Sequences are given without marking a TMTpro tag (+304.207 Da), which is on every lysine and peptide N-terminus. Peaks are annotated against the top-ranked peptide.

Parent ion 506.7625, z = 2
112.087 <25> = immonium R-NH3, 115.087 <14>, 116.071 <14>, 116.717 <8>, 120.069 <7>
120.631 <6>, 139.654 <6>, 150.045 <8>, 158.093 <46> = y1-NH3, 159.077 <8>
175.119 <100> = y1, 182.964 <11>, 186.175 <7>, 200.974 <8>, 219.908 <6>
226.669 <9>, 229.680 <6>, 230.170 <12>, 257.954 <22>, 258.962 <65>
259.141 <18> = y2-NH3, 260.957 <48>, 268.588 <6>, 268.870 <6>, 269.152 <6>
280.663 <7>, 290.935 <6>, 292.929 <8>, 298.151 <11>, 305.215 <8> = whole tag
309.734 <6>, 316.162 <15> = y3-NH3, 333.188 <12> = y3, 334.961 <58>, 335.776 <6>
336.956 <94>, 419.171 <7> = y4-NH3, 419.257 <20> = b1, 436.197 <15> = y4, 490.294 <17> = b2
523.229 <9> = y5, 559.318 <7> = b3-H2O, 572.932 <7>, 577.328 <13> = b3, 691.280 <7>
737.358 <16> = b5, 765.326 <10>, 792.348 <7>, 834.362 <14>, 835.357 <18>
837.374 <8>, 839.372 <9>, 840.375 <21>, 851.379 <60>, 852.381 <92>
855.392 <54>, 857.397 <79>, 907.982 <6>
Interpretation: NASCGTR
Assignment confidence: 0.99
Mods: only the fixed ones; Calculated mass: 1011.5092 Da; Share of listed intensity explained: 27%; Cleavages seen: 6 of 6; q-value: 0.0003; Precursor neutral mass: 1011.510 Da

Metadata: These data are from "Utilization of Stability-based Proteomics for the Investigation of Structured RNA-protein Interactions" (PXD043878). The biological source of the sample is Homo sapiens. Conditions of this sample: strain: LNCaP; material: nuclear lysate. The enzyme used for digestion was trypsin. The mass spectrometer used was Orbitrap Exploris 480, with HCD as the fragmentation method.